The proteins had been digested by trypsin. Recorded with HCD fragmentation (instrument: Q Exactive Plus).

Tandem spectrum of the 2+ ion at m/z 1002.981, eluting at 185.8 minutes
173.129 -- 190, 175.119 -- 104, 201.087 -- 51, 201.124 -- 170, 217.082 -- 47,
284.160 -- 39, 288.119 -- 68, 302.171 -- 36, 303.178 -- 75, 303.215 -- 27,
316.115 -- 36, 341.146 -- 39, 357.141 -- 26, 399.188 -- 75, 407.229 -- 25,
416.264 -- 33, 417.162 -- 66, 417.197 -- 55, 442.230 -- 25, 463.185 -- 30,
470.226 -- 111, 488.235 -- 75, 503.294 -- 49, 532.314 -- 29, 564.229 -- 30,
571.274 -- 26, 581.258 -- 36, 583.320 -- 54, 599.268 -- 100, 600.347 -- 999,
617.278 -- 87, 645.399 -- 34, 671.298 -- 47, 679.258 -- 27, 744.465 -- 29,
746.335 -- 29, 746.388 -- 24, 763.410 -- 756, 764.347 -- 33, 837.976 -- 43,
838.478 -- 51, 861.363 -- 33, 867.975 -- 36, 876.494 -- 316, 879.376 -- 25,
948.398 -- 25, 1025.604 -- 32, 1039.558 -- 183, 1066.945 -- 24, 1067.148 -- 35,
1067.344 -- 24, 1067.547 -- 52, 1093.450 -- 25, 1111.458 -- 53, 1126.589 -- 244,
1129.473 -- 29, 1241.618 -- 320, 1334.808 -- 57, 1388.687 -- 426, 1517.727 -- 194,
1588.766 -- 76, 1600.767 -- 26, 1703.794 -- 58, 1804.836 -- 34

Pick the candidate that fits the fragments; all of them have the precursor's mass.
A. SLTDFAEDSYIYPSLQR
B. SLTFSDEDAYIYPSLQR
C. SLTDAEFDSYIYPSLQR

C = SLTDAEFDSYIYPSLQR. For the b and y ions, the match counts are 19 for A, 13 for B and 23 for C.

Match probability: 0.99
Interpreted peaks:
173.129,a2
175.119,y1
201.087,internal-AE
201.124,b2
217.082,internal-TD
284.160,b3-H2O
288.119,internal-TDA
302.171,b3
303.178,y2
316.115,internal-DAE
399.188,b4-H2O
416.264,y3
417.162,internal-TDAE
417.197,b4
463.185,internal-DAEF
470.226,b5-H2O
488.235,b5
503.294,y4
583.320,y5-NH3
599.268,b6-H2O
600.347,y5
617.278,b6
746.335,b7-H2O
746.388,y6-NH3
763.410,y6
764.347,b7
861.363,b8-H2O
876.494,y7
879.376,b8
948.398,b9-H2O
1039.558,y8
1111.458,b10-H2O
1126.589,y9
1129.473,b10
1241.618,y10
1388.687,y11
1517.727,y12
1588.766,y13
1703.794,y14
1804.836,y15